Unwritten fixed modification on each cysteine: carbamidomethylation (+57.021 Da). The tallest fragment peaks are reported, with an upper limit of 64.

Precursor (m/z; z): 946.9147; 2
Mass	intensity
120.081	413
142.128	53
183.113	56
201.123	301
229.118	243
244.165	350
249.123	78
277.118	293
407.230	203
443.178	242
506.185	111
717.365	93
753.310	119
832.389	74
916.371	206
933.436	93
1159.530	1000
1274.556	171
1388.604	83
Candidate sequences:
  EVFENDPETDYFYPK (99%)
Calculated monoisotopic mass: 1891.8152 Da | Precursor mass error: -0.2 ppm | Cleavages seen: 9 of 14 | Protein: Vitamin K-dependent protein S (PROS1, P07225) | Residues: 70-84 | Species: Homo sapiens | Neutral mass: 1891.815 Da | Residues whose order the peaks leave open: E1-V2, F3-E4, P7-E8, Y11-F12, P14-K15
Fragment annotation: 120.081 is imm F, 201.123 is a2, 229.118 is b2, 244.165 is y2, 249.123 is internal-FE-CO, 277.118 is internal-FE, 407.230 is y3, 443.178 is internal-DPET, 506.185 is internal-FEND, 717.365 is y5, 753.310 is internal-PETDYF, 832.389 is y6, 933.436 is y7, 1159.530 is y9, 1274.556 is y10, 1388.604 is y11

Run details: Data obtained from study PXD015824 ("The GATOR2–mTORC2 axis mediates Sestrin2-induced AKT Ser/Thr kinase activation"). The sample comes from Homo sapiens. The sample: strain: HepG2; material: cell lysate; extract: anti-Flag pull-down; time: 24 h after adenovirus. The digesting enzyme was trypsin. Data were collected with HCD fragmentation on Orbitrap Fusion.